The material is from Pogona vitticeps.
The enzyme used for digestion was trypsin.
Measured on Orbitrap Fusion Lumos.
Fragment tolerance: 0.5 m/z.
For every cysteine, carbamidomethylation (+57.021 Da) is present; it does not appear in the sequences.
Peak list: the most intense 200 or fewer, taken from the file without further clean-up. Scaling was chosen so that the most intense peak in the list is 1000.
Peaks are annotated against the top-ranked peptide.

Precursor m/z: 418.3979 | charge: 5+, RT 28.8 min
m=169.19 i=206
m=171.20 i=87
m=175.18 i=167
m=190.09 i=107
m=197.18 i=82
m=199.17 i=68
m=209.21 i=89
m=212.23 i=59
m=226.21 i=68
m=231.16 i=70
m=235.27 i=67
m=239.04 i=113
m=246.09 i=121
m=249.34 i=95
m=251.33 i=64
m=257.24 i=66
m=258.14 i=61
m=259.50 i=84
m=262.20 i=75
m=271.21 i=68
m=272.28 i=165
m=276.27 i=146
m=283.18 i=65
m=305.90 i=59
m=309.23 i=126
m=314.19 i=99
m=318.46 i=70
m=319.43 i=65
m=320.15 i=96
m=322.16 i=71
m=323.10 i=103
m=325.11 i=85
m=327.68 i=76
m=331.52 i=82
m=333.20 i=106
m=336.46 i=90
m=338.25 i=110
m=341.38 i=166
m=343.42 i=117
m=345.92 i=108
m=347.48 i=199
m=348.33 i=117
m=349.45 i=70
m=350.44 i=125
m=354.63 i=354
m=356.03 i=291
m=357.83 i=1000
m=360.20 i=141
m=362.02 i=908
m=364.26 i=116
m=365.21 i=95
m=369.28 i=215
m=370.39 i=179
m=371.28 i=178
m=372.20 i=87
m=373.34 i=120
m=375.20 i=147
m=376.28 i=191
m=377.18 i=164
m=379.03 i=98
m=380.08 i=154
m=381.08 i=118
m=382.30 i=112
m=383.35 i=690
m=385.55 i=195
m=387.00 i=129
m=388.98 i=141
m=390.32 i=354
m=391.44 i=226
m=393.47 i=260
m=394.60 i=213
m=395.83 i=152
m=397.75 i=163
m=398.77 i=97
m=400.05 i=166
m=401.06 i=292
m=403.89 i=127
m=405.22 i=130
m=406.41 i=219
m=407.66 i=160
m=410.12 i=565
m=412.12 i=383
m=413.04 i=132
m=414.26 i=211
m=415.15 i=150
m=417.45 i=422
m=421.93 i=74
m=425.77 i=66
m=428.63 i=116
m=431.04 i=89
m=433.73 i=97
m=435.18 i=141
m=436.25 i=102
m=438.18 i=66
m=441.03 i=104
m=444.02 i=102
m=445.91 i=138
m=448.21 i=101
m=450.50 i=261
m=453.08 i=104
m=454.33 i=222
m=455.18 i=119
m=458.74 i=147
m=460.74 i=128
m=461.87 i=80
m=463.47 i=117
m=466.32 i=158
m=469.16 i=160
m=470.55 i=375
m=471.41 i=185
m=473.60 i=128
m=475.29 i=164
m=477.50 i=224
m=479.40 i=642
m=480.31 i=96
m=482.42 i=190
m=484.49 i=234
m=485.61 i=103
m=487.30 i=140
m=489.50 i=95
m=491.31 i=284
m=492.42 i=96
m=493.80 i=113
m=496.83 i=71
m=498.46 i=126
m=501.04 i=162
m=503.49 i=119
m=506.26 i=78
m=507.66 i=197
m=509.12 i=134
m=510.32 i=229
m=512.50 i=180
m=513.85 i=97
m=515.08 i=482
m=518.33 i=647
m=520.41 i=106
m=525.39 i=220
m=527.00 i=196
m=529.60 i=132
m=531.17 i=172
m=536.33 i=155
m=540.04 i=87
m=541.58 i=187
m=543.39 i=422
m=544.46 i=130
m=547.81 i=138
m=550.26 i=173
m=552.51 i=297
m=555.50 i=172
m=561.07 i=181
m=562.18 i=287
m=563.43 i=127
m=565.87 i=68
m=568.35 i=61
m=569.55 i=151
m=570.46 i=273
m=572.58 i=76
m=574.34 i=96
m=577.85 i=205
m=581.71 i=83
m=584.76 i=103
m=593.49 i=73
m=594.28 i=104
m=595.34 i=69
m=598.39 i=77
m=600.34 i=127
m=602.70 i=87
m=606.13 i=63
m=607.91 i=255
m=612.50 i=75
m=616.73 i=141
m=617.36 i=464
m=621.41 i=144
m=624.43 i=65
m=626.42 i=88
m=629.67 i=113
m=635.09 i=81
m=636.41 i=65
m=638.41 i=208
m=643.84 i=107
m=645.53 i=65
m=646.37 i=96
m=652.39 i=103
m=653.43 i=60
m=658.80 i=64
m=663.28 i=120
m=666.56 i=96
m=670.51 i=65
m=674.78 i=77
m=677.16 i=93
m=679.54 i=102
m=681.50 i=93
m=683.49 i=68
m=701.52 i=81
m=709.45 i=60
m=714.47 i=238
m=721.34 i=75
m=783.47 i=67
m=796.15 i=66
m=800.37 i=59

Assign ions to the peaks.
357.83 -> y6++ or y10+++ | 383.35 -> a3+ | 518.33 -> y4+ | 617.36 -> y5+ | 390.32 -> y3+ | 714.47 -> y6+ | 175.18 -> y1+ | 663.28 -> b5+ | 262.20 -> y2+ | 800.37 -> b6+

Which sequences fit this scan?
CIHDHHCGSQAAPVKQSR
Conf.: 0.99

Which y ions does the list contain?
y1, y2, y3, y4, y5 and y6.